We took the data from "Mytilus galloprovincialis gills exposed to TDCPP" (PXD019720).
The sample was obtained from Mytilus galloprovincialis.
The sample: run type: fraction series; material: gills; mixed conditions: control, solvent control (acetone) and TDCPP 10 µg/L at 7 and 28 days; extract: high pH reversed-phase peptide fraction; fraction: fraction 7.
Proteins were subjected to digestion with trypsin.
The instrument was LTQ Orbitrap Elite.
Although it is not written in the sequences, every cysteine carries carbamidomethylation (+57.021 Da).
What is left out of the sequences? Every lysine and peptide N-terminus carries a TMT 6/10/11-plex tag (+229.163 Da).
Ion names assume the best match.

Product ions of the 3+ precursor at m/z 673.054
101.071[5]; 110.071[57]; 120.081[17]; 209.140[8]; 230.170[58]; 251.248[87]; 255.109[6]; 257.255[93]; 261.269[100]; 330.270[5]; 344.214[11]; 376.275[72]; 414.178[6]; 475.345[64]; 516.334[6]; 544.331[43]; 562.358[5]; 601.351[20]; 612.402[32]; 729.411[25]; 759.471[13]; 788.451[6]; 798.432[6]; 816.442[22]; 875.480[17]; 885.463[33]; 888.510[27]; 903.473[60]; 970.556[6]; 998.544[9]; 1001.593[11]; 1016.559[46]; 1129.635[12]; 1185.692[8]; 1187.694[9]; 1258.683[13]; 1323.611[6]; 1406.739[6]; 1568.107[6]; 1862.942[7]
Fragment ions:
mz,ion
101.071,Imm-Q
110.071,Imm-H
120.081,Imm-F
230.170,tag ion
344.214,b1
376.275,y1
414.178,int. EFH
475.345,y2
516.334,a3
544.331,b3
601.351,b4
612.402,y3
729.411,b5
759.471,y4
788.451,a6
798.432,b6-18
816.442,b6
875.480,a7
885.463,b7-18
888.510,y5
903.473,b7
998.544,b8-18
1001.593,y6
1016.559,b8
1129.635,b9
1258.683,b10
Proposed peptide: NTVGQSSLIEFHVK (confident)
Elemental formula: C85[13C]8H151N21[15N]2O26
From protein: Hemicentin (MGAL_10B039176, A0A8B6HCL2)
Protein positions: 4090-4103
Neutral mass: 2016.140 Da
Residues whose order the peaks leave open: T2-V3